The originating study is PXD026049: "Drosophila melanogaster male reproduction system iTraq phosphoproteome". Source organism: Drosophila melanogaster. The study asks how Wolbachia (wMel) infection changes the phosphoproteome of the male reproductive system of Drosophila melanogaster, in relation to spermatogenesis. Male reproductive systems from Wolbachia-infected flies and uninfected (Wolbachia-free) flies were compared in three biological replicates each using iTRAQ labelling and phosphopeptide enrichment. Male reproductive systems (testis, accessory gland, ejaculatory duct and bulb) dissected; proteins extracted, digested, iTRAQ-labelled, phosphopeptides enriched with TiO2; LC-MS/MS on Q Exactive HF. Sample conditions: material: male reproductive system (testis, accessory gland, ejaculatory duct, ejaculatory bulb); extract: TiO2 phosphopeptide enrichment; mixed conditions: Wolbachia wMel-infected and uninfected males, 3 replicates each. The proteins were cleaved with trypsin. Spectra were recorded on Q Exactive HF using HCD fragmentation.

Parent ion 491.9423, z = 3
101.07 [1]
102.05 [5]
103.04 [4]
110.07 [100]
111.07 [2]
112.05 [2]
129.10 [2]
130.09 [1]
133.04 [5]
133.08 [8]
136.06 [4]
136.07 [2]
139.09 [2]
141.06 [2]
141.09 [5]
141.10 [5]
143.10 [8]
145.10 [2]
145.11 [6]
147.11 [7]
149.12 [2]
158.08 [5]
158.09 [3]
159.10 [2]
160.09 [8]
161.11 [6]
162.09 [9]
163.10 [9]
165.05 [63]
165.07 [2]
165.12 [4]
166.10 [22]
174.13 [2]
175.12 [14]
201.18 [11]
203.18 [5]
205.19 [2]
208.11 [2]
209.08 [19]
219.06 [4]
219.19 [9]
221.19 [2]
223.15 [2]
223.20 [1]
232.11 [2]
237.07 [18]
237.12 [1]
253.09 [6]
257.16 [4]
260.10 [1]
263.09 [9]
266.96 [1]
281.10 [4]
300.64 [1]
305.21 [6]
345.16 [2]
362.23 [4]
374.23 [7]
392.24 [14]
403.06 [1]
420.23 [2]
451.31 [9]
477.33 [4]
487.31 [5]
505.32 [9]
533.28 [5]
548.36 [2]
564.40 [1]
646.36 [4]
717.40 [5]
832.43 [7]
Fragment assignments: {"175.12": "y1+ +R", "533.28": "y4+ +C[+57.0215]VV", "646.36": "y5+ +I", "717.40": "y6+ +A", "832.43": "y7+ +D", "392.24": "b1+ +[+304.2054]-S", "505.32": "b2+ +I", "158.09": "y1-NH3+", "257.16": "y2-NH3+", "487.31": "b2-H2O+", "477.33": "a2+", "345.16": "int AIC[+57.0215]", "110.07": "Imm-H", "133.04": "Imm-C(cam)", "305.21": "tag ion"}
Candidate sequences: {"[+304.2054]-SIHDAIC[+57.0215]VVR": "about even", "[+304.2054]-SLHDALC[+57.0215]VVR": "about even"}